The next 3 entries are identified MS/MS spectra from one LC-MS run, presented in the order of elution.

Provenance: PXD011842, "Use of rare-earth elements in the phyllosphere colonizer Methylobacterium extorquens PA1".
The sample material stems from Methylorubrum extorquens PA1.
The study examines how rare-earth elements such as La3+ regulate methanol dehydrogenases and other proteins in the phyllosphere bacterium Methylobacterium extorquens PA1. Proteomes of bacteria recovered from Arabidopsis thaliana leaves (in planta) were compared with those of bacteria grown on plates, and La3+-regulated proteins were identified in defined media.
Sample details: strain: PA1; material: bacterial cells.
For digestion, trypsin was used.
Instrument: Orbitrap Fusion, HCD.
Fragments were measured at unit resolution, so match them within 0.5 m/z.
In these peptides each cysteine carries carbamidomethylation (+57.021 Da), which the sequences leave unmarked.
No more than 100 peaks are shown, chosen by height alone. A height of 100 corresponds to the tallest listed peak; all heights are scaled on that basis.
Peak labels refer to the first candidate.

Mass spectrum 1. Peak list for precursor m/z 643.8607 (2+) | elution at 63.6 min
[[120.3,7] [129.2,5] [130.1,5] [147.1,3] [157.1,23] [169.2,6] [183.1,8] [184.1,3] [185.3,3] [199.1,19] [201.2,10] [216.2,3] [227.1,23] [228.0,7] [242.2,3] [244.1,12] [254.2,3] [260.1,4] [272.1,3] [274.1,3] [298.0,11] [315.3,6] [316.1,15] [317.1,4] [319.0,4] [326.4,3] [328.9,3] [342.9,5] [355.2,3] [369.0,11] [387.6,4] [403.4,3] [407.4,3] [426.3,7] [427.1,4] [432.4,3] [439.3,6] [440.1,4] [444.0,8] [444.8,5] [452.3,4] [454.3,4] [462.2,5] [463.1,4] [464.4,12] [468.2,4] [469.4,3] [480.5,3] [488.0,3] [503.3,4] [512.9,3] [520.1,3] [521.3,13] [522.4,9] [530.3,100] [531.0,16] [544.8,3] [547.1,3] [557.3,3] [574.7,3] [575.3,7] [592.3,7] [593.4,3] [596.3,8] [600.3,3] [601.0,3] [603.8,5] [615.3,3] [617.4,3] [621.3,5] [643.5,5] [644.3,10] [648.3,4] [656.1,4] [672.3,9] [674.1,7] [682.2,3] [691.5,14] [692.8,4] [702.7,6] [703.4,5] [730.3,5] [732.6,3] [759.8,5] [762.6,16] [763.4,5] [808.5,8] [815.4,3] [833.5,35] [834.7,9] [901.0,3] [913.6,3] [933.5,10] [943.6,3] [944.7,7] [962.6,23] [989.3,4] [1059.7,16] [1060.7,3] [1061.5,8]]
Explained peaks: 157.1 (b2) | 242.2 (y2-H2O) | 407.4 (y3) | 426.3 (a5) | 454.3 (b5) | 464.4 (y4) | 530.3 (y10++) | 575.3 (y5-NH3) | 592.3 (y5) | 593.4 (y5 13C) | 596.3 (b7) | 691.5 (y6) | 762.6 (y7) | 763.4 (y7 13C) | 833.5 (y8) | 834.7 (y8 13C) | 962.6 (y9) | 1059.7 (y10) | 1060.7 (y10 13C)
First choice: VGAPEAAVQGFLK, probability 99%

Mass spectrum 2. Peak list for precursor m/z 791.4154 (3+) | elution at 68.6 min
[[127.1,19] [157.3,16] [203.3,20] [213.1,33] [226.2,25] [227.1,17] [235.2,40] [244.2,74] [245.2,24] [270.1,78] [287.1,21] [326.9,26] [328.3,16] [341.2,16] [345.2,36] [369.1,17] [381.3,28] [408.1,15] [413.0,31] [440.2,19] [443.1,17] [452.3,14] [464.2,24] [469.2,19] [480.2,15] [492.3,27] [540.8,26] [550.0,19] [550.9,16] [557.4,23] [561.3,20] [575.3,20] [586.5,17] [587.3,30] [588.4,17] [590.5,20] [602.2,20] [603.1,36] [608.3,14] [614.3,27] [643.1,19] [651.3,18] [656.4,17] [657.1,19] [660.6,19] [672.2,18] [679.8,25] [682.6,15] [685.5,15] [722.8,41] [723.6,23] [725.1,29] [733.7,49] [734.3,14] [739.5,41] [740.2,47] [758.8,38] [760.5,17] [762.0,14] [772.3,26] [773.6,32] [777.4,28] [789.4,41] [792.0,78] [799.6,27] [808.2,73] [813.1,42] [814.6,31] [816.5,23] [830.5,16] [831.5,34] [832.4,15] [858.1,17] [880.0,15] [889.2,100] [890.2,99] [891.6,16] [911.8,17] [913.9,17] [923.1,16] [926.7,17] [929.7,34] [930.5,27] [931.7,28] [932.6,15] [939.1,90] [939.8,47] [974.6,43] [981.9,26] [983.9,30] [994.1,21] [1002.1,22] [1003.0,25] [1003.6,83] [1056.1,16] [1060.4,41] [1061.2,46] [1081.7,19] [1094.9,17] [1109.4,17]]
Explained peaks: 226.2 (a3 or y2-H2O) | 244.2 (y2) | 345.2 (y3) | 369.1 (b4) | 408.1 (b5-H2O) | 550.0 (y10++) | 586.5 (y5) | 672.2 (y12++) | 685.5 (y6) | 722.8 (y13++) | 739.5 (y21+++) | 758.8 (y22+++) | 772.3 (y14++) | 830.5 (b9) | 889.2 (y16++) | 926.7 (y8) | 1060.4 (y20++)
First choice: VGPDGAVYAVTEDDGQIVKLTPK, probability 99%

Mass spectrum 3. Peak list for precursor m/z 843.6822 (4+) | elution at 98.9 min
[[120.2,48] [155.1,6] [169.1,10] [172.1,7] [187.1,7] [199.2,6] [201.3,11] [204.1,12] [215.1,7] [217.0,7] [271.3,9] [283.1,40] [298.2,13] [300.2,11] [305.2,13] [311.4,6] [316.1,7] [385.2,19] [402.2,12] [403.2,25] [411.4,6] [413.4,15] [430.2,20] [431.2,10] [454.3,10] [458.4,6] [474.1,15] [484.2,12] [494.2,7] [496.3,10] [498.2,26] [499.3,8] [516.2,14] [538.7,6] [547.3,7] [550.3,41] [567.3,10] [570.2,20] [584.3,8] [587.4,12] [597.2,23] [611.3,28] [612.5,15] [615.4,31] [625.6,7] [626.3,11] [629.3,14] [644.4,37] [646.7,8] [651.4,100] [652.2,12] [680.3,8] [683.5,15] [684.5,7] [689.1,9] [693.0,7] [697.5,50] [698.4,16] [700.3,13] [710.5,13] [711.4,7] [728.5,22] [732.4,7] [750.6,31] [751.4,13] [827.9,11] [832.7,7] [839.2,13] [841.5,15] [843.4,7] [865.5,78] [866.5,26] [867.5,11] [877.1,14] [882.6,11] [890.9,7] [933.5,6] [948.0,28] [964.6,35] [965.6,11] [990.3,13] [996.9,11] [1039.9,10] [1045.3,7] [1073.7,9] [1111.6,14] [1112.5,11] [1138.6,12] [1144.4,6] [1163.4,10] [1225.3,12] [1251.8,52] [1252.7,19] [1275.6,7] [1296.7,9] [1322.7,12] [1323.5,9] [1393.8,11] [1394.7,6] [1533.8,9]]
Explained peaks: 120.2 (imm. F) | 169.1 (b2-H2O) | 204.1 (y2) | 298.2 (b3-H2O) | 305.2 (y3) | 316.1 (b3) | 413.4 (b4-H2O or b8++) | 484.2 (b5-H2O) | 550.3 (y6) | 587.4 (a6) | 615.4 (b6) | 651.4 (y7) | 652.2 (y7 13C) | 697.5 (y14++) | 710.5 (b7-H2O) | 711.4 (b7-H2O 13C) | 728.5 (b7) | 732.4 (y8-H2O) | 750.6 (y8) | 751.4 (y8 13C) | 827.9 (y16++) | 865.5 (y9) | 866.5 (y9 13C) | 882.6 (y26+++) | 933.5 (b18++) | 964.6 (y10) | 965.6 (y10 13C) | 990.3 (b19++) | 1039.9 (y20++) | 1111.6 (y11) | 1112.5 (y11 13C) | 1296.7 (y13) | 1322.7 (y26++) | 1393.8 (y14) | 1394.7 (y14 13C)
First choice: VSEDALIPVGAEITADHFIPGQFVDVTGTSTGK, probability 99%